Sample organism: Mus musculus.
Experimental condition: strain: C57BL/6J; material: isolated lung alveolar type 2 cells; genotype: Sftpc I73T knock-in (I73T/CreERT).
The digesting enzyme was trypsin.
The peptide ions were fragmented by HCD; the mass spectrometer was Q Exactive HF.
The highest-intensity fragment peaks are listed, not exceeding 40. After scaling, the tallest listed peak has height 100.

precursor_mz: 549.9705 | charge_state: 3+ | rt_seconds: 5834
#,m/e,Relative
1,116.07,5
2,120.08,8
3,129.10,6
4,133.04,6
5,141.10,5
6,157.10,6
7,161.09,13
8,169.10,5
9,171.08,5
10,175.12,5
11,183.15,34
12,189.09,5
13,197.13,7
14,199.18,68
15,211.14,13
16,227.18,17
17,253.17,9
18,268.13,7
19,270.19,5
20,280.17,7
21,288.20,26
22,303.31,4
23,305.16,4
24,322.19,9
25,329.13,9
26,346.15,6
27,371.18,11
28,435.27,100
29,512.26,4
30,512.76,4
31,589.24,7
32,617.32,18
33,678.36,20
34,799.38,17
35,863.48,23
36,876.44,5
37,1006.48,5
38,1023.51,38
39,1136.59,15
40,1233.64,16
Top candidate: ILTSPLC[Carbamidomethyl]K[Carbamidomethyl]QDLRF
Probability: 0.90
Modified residues: carbamidomethylation on C7 and carbamidomethylation on K8 | Monoisotopic mass: 1646.8814 Da | Precursor mass error: +5.0 ppm | Backbone bonds with an ion: 8 of 12 | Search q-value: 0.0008
Explained peaks:
120.08,imm. F
133.04,imm. C(cam)
161.09,int(TS-CO)
171.08,int(TS-H2O)
183.15,int(PL-CO)
189.09,int(TS)
199.18,a2
211.14,int(PL)
227.18,b2
270.19,int(LR)
305.16,y2-NH3
322.19,y2
346.15,int(C[Carbamidomethyl]K[Carbamidomethyl])
371.18,int(PLC[Carbamidomethyl])
435.27,y3
512.26,y7^2
512.76,y7^2 M+1
589.24,int(C[Carbamidomethyl]K[Carbamidomethyl]QD)
617.32,y9^2
678.36,y5
799.38,int(PLC[Carbamidomethyl]K[Carbamidomethyl]QD)
863.48,y6
1006.48,y7-NH3
1023.51,y7
1136.59,y8
1233.64,y9